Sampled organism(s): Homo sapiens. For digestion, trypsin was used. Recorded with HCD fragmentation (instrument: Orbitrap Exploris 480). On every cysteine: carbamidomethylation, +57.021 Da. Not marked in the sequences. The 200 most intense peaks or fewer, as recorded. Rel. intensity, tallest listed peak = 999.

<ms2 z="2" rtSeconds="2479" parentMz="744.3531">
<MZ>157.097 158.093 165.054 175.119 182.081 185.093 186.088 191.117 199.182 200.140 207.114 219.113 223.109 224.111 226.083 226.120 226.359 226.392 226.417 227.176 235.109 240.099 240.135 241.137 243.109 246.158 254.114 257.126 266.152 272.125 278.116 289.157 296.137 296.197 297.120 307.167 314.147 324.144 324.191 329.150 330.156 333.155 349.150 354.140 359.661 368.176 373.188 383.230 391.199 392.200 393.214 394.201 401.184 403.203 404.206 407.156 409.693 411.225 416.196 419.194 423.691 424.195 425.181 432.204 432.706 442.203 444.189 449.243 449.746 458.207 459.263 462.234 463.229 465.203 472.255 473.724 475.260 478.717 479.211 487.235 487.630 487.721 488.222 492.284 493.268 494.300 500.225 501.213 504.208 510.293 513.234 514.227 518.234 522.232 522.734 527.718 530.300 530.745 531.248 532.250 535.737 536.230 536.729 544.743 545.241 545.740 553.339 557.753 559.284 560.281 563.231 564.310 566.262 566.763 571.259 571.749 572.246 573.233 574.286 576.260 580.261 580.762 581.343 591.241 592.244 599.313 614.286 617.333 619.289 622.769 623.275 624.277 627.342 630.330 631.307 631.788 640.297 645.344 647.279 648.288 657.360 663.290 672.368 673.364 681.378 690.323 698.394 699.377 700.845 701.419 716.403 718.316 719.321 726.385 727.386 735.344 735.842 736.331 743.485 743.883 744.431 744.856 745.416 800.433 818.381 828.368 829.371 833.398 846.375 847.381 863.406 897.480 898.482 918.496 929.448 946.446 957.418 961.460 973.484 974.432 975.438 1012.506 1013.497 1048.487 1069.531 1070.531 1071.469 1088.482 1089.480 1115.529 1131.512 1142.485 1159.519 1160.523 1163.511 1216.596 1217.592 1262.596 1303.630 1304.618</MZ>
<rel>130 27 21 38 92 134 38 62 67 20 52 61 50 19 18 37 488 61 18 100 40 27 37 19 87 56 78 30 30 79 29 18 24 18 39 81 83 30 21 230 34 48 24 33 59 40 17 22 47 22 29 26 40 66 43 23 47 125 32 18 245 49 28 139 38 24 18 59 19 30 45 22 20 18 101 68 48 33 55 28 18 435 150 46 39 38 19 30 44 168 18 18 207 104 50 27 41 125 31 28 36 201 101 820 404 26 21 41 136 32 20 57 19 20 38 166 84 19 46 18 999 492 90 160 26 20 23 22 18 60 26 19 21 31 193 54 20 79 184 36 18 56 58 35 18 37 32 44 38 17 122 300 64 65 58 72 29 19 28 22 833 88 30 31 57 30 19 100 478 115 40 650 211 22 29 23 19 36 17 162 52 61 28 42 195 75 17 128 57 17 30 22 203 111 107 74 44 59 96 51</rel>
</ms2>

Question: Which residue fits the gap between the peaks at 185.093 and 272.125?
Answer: The difference is 87.032, which corresponds to serine (S), residue mass 87.032.

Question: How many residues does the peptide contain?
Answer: 14 amino acid residues.

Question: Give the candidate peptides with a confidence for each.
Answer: SPSFGDPQLSPEAR
Confidence: very likely

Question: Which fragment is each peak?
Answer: y8 = 897.480 | y8 iso1 = 898.482 | y10 = 1069.531 | b6 = 591.241 | y5 = 559.284 | b2 = 185.093 | a2 = 157.097 | y4 = 472.255 | y12 = 1303.630 | b3 = 272.125 | b3-18 = 254.114 | y10 iso1 = 1070.531 | y11 = 1216.596 | y9 = 1012.506 | y8(2+) = 449.243 | y6 = 672.368 | y2 = 246.158 | a4 = 391.199 | y11 iso1 = 1217.592 | b4-18 = 401.184 | y13(2+) = 700.845 | y1 = 175.119 | y7 = 800.433 | b5-18 = 458.207 | y1-17 = 158.093 | b6 iso1 = 592.244 | a4 iso1 = 392.200 | y8(2+) iso1 = 449.746 | b6-18 = 573.233 | b4 = 419.194

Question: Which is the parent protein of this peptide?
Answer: Supervillin (SVIL, O95425), residues 261 to 274.

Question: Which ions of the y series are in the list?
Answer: y1, y2, y4, y5, y6, y7, y8, y9, y10, y11, y12 and y13.